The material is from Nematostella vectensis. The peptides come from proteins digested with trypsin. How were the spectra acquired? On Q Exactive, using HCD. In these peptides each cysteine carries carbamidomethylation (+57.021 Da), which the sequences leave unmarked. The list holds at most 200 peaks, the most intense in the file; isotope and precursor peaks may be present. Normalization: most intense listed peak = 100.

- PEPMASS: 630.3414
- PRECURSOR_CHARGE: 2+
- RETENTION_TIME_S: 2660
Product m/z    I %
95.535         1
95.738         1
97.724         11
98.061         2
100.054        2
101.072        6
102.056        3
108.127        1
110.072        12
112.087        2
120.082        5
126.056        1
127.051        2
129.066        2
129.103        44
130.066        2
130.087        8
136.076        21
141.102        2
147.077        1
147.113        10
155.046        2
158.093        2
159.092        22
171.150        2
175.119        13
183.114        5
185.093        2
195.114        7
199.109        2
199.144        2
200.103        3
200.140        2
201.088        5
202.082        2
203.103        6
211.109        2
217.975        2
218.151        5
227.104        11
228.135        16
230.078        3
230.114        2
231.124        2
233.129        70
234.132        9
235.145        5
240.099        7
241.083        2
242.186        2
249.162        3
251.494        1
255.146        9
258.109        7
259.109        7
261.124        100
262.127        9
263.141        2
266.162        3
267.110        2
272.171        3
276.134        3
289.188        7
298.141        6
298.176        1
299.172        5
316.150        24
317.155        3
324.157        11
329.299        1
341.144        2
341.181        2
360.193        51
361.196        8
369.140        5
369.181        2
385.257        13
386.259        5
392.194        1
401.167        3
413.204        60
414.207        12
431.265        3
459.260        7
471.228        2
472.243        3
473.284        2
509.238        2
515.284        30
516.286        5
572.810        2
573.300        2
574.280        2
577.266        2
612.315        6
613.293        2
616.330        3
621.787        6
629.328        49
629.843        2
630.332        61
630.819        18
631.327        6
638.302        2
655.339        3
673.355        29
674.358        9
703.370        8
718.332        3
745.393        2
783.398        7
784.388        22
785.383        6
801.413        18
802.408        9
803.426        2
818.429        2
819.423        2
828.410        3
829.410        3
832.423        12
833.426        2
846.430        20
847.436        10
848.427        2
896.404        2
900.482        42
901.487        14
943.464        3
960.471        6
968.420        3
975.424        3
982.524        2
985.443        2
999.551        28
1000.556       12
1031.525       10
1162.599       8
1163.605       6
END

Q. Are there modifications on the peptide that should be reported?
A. Negative.

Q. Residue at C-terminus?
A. K, lysine.

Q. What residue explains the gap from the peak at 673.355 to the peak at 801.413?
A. Measured gap 128.058 versus residue mass 128.059: a match to glutamine (Q).

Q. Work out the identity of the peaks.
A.
147.113 → y1 +K
218.151 → y2 +A
289.188 → y3 +A
515.284 → y5 +PE
616.330 → y6 +T
673.355 → y7 +G
801.413 → y8 +Q
900.482 → y9 +V
999.551 → y10 +V
261.124 → b2 +PY
360.193 → b3 +V
459.260 → b4 +V
745.393 → b7 +QGT
129.103 → y1-18
130.087 → y1-17
200.140 → y2-18
655.339 → y7-18
783.398 → y8-18
784.388 → y8-17
982.524 → y10-17
572.810 → y11-18(2+)
573.300 → y11-17(2+)
233.129 → a2
431.265 → a4
171.150 → int VV-28
199.109 → int TP
199.144 → int VV
201.088 → int EA
227.104 → int PE
228.135 → int VQ
235.145 → int YV-28
263.141 → int YV
298.141 → int PEA
369.181 → int PEAA
101.072 → immonium Q
102.056 → immonium E
136.076 → immonium Y
234.132 → a2 13C
262.127 → b2 13C
361.196 → b3 13C
516.286 → y5 13C
674.358 → y7 13C
901.487 → y9 13C
1000.556 → y10 13C

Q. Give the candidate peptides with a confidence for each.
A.
- PYVVQGTPEAAK (confidence 99%)

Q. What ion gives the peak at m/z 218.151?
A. m/z: 218.151 | Ion: y2 | Description: the last 2 residues (AK), charge 1+

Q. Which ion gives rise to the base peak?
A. That's b2 at m/z 261.124, in other words the first 2 residues (PY), charge 1+.

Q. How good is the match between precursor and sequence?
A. The m/z calculates to 630.3352, so the error is +9.9 ppm.

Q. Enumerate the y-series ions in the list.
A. y1, y2, y3, y5, y6, y7, y8, y9 and y10.